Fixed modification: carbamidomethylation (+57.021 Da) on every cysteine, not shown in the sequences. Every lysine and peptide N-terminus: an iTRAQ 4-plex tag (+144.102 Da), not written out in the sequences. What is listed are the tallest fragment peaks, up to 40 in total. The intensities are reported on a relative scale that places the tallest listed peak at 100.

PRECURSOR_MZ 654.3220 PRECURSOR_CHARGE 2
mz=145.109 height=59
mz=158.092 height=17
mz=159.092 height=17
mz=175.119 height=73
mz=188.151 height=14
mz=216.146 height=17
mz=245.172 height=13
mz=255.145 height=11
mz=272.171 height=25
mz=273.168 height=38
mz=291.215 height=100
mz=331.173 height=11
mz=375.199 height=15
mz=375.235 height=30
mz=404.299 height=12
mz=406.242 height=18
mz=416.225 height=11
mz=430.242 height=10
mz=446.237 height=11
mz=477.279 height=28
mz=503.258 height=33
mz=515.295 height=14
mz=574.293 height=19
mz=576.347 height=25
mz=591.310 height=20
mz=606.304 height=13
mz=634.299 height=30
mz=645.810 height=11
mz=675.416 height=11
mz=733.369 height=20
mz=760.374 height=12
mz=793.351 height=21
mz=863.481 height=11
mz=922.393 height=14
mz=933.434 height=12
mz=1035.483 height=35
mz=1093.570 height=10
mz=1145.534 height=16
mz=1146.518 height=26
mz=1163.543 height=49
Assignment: QLEMSAEAER
Conf.: 0.99
Elemental formula: C50[13C]3H90N15[15N]O20S
Calculated monoisotopic mass: 1306.6309 Da
Precursor error: -1.1 ppm
Bond coverage: 6 of 9
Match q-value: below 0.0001
Protein: Plectin (Plec, Q9QXS1)
Taxon: Mus musculus
Precursor neutral mass: 1306.629 Da
Peaks accounted for: tag ion 145.109, y1-17 158.092, y1 175.119, a1 245.172, b1 273.168, y3 375.199, b3 515.295, p-17^2+ 645.810, b5 733.369, y7 793.351, y8 922.393, y9 1035.483

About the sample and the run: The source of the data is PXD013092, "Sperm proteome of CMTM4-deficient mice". Organism: Mus musculus. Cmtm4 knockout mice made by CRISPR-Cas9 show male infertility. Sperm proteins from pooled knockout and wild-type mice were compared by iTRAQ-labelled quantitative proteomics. Sample conditions: material: sperm; itraq mix: Cmtm4 knockout and wild type. Proteolytic enzyme: trypsin. The spectra were recorded on Q Exactive.